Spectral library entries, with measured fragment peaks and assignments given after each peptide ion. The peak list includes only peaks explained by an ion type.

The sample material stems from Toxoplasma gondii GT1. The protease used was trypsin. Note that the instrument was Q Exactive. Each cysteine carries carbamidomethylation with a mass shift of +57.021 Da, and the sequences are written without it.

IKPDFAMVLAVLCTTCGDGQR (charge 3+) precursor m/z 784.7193
-----
• 175.119	19 [y(1)+]
• 185.165	7 [internal VL-CO]
• 213.086	5 [internal PD]
• 213.160	9 [internal VL]
• 242.186	9 [b(2)+]
• 274.122	6 [internal LC]
• 284.197	7 [internal VLA]
• 303.177	15 [y(2)+]
• 360.155	5 [internal PDF]
• 360.198	49 [y(3)+]
• 373.189	5 [internal VLC]
• 431.191	7 [internal PDFA]
• 451.743	10 [b(8)++]
• 475.223	4 [y(4)+]
• 508.284	6 [b(9)++]
• 527.706	6 [y(9)++]
• 532.245	35 [y(5)+]
• 535.294	8 [b(10)-NH3++]
• 543.804	5 [b(10)++]
• 562.228	14 [internal PDFAM]
• 661.297	21 [internal PDFAMV]
• 672.373	5 [b(6)+]
• 692.274	40 [y(6)+]
• 793.325	46 [y(7)+]
• 803.415	15 [b(7)+]
• 894.371	64 [y(8)+]
• 902.477	40 [b(8)+]
• 1015.562	21 [b(9)+]
• 1036.394	9 [y(9)-H2O+]
• 1037.383	8 [y(9)-NH3+]
• 1054.399	100 [y(9)+]
• 1086.599	51 [b(10)+]
• 1167.481	54 [y(10)+]
• 1185.672	28 [b(11)+]
• 1266.544	11 [y(11)+]
• 1298.765	9 [b(12)+]
• 1337.588	9 [y(12)+]
• 1450.667	5 [y(13)+]
-----
How sure: confident, 99%

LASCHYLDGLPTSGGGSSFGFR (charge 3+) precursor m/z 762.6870
-----
• 171.112	28 [internal GL]
• 172.071	13 [internal GGG]
• 175.118	29 [y(1)+]
• 181.097	15 [internal PT-H2O]
• 183.149	14 [internal LP-CO]
• 185.128	6 [b(2)+]
• 199.107	17 [internal PT]
• 201.123	11 [internal LD-CO]
• 211.143	8 [internal LP]
• 229.118	6 [internal LD]
• 268.164	6 [internal GLP]
• 379.205	9 [y(3)+]
• 526.271	9 [y(4)+]
• 541.252	7 [a(5)+]
• 569.246	14 [b(5)+]
• 569.762	7 [y(12)-H2O++]
• 578.771	37 [y(12)++]
• 613.308	14 [y(5)+]
• 700.344	16 [y(6)+]
• 732.308	30 [b(6)+]
• 757.358	28 [y(7)+]
• 814.383	44 [y(8)+]
• 845.391	16 [b(7)+]
• 854.382	7 [y(9)-NH3+]
• 871.404	86 [y(9)+]
• 940.426	11 [y(10)-H2O+]
• 958.434	100 [y(10)+]
• 989.447	12 [a(9)+]
• 1017.444	69 [b(9)+]
• 1059.482	59 [y(11)+]
• 1102.531	41 [a(10)+]
• 1112.512	10 [b(10)-H2O+]
• 1130.526	76 [b(10)+]
• 1138.527	17 [y(12)-H2O+]
• 1156.534	62 [y(12)+]
-----
How sure: fairly confident, 90%

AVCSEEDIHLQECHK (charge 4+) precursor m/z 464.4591
-----
• 129.102	53 [y(1)-H2O+]
• 130.086	23 [y(1)-NH3+]
• 133.043	37 [C(cam) immonium]
• 143.118	100 [a(2)+]
• 147.112	23 [y(1)+]
• 171.113	28 [b(2)+]
• 266.161	8 [y(2)-H2O+]
• 284.171	9 [y(2)+]
• 331.141	6 [b(3)+]
• 444.202	13 [y(3)+]
• 467.222	13 [y(7)-H2O++]
• 476.228	28 [y(7)++]
• 532.768	17 [y(8)++]
• 555.236	6 [y(4)-H2O+]
• 573.244	12 [y(4)+]
• 590.281	15 [y(9)++]
• 645.797	15 [y(10)-H2O++]
• 654.803	15 [y(10)++]
• 684.281	13 [y(5)-NH3+]
• 701.302	24 [y(5)+]
• 710.813	9 [y(11)-NH3++]
• 762.843	7 [y(12)++]
• 814.387	33 [y(6)+]
• 951.444	16 [y(7)+]
-----
How sure: confident, 99%

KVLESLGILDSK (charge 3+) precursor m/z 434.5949
-----
• 101.108	5 [a(1)+]
• 102.055	4 [E immonium]
• 129.102	39 [y(1)-H2O+]
• 130.086	10 [y(1)-NH3+]
• 143.118	45 [internal LG-CO]
• 147.113	21 [y(1)+]
• 171.113	33 [internal LG]
• 173.128	8 [internal SL-CO]
• 185.165	5 [internal VL-CO]
• 200.176	3 [a(2)+]
• 201.123	5 [internal SL]
• 203.068	3 [internal DS]
• 210.160	3 [b(2)-H2O+]
• 213.160	3 [internal VL]
• 216.134	13 [y(2)-H2O+]
• 217.082	3 [internal ES]
• 229.119	8 [internal LD]
• 231.631	6 [y(4)++]
• 234.145	100 [y(2)+]
• 243.134	6 [internal LE]
• 270.164	3 [b(5)-H2O++]
• 284.197	5 [internal LGI]
• 288.172	4 [y(5)++]
• 312.157	5 [internal LES-H2O]
• 313.260	2 [a(3)+]
• 316.152	5 [internal LDS]
• 323.245	3 [b(3)-H2O+]
• 330.166	8 [internal LES]
• 331.164	7 [y(3)-H2O+]
• 332.145	2 [y(3)-NH3+]
• 341.256	5 [b(3)+]
• 342.202	5 [internal VLE]
• 349.172	45 [y(3)+]
• 399.224	6 [internal GILD]
• 429.234	3 [internal VLES]
• 444.243	8 [y(4)-H2O+]
• 452.287	4 [b(4)-H2O+]
• 462.256	80 [y(4)+]
• 470.297	10 [b(4)+]
• 529.335	11 [a(5)+]
• 539.319	39 [b(5)-H2O+]
• 557.330	48 [b(5)+]
• 575.342	17 [y(5)+]
• 614.351	6 [y(6)-H2O+]
• 632.361	93 [y(6)+]
• 670.411	2 [b(6)+]
• 699.441	5 [a(7)+]
• 709.423	7 [b(7)-H2O+]
• 727.434	25 [b(7)+]
-----
How sure: confident, 99%

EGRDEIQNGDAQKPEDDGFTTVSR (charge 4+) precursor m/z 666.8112
-----
• 200.104	9 [internal AQ]
• 227.103	6 [internal PE]
• 243.108	6 [internal QN]
• 244.094	5 [internal GDA]
• 262.152	13 [y(2)+]
• 273.154	5 [y(5)-H2O++]
• 358.137	5 [internal NGDA]
• 361.220	20 [y(3)+]
• 414.698	6 [b(7)++]
• 440.187	12 [b(4)-H2O+]
• 457.157	8 [internal PEDD]
• 458.200	10 [b(4)+]
• 462.268	44 [y(4)+]
• 514.182	7 [internal PEDDG]
• 563.315	64 [y(5)+]
• 569.233	35 [b(5)-H2O+]
• 587.241	52 [b(5)+]
• 612.282	7 [y(11)++]
• 672.330	10 [a(6)+]
• 676.328	12 [y(12)++]
• 682.322	19 [b(6)-H2O+]
• 700.327	58 [b(6)+]
• 710.381	11 [y(6)+]
• 731.358	5 [y(13)-H2O++]
• 731.839	5 [y(13)-NH3++]
• 767.408	26 [y(7)+]
• 775.875	7 [y(14)++]
• 776.375	10 [y(14)++ iso1]
• 828.382	28 [b(7)+]
• 833.398	11 [y(15)++]
• 853.396	5 [y(16)-NH3++]
• 861.901	10 [y(16)++]
• 862.401	17 [y(16)++ iso1]
• 882.421	11 [y(8)+]
• 909.912	5 [y(17)-H2O++]
• 918.931	18 [y(17)++]
• 974.440	5 [y(18)-NH3++]
• 997.466	8 [y(9)+]
• 1097.450	5 [b(10)-NH3+]
• 1114.474	8 [b(10)+]
• 1126.512	5 [y(10)+]
• 1205.533	11 [y(11)-H2O+]
• 1223.555	100 [y(11)+]
• 1295.557	4 [b(12)-H2O+]
• 1296.540	10 [b(12)-NH3+]
• 1313.558	7 [b(12)+]
• 1351.648	8 [y(12)+]
-----
How sure: confident, 99%

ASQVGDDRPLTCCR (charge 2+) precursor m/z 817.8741
-----
• 133.044	4 [C(cam) immonium]
• 159.076	7 [b(2)+]
• 175.119	19 [y(1)+]
• 216.097	6 [internal SQ]
• 269.124	6 [b(3)-H2O+]
• 287.134	13 [b(3)+]
• 318.122	6 [y(2)-NH3+]
• 478.153	6 [y(3)-NH3+]
• 481.737	98 [y(7)++]
• 495.178	5 [y(3)+]
• 539.250	100 [y(8)++]
• 596.232	8 [y(4)+]
• 782.347	5 [y(13)++]
• 806.367	41 [y(6)+]
• 808.864	42 [parent-H2O++]
• 809.368	54 [parent-NH3++]
• 829.376	14 [b(8)+]
• 945.445	6 [y(7)-NH3+]
• 962.467	7 [y(7)+]
• 1060.481	9 [y(8)-NH3+]
• 1232.528	39 [y(10)-NH3+]
• 1331.591	11 [y(11)-NH3+]
-----
How sure: confident, 99%